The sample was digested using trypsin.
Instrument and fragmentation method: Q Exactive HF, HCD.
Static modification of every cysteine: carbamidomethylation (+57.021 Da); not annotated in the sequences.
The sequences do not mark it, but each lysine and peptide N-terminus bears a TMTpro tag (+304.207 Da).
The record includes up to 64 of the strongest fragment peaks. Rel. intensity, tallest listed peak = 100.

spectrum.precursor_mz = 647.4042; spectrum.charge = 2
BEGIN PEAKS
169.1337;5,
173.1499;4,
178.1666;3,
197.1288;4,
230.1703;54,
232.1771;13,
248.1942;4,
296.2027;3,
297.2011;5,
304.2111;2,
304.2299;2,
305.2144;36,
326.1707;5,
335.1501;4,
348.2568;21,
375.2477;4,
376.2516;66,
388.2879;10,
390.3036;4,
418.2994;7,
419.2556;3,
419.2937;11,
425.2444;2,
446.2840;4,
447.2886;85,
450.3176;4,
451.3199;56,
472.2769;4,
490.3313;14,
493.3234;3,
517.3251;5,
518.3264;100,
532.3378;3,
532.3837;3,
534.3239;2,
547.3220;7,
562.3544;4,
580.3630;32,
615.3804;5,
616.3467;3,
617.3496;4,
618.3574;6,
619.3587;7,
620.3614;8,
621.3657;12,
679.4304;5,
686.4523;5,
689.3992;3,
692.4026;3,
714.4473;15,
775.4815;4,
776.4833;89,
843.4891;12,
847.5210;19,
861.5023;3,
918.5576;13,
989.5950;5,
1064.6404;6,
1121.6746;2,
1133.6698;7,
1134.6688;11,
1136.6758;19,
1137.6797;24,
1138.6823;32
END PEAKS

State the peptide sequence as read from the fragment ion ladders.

Precursor neutral mass is 1292.794 Da (m/z 647.4042, charge state 2+).

y-ion series, C-terminus onward, starting at 19.018 (water plus a proton):
y1 451.3199: +432.3021 = K(+304.21)
y2 580.3630: +129.0431 = E
y3 679.4304: +99.0674 = V
y4 776.4833: +97.0529 = P
y5 847.5210: +71.0377 = A
y6 918.5576: +71.0366 = A
What remains between the final y ion and the whole peptide (MH+)? 375.24 = A with the terminal +304.21

The b-ion series, read from the N-terminus, with a start of 1.007 (one proton):
b1 376.2516: +375.2443 = A with the terminal +304.21
b2 447.2886: +71.0370 = A
b3 518.3264: +71.0378 = A
b4 615.3804: +97.0540 = P
b5 714.4473: +99.0669 = V
b6 843.4891: +129.0418 = E
From the last b ion to the whole peptide (MH+, less water): 432.30 = K(+304.21)

The matching sequence is AAAPVEK, which has a calculated mass of 1292.795 Da.

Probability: 99%
Explained peaks: 169.1337 = internal PV-CO; 197.1288 = internal PV; 305.2144 = tag ion; 326.1707 = internal PVE; 348.2568 = a1; 376.2516 = b1; 419.2937 = a2; 447.2886 = b2; 451.3199 = y1; 490.3313 = a3; 518.3264 = b3; 562.3544 = y2-H2O; 580.3630 = y2; 615.3804 = b4; 679.4304 = y3; 686.4523 = a5; 714.4473 = b5; 776.4833 = y4; 843.4891 = b6; 847.5210 = y5; 918.5576 = y6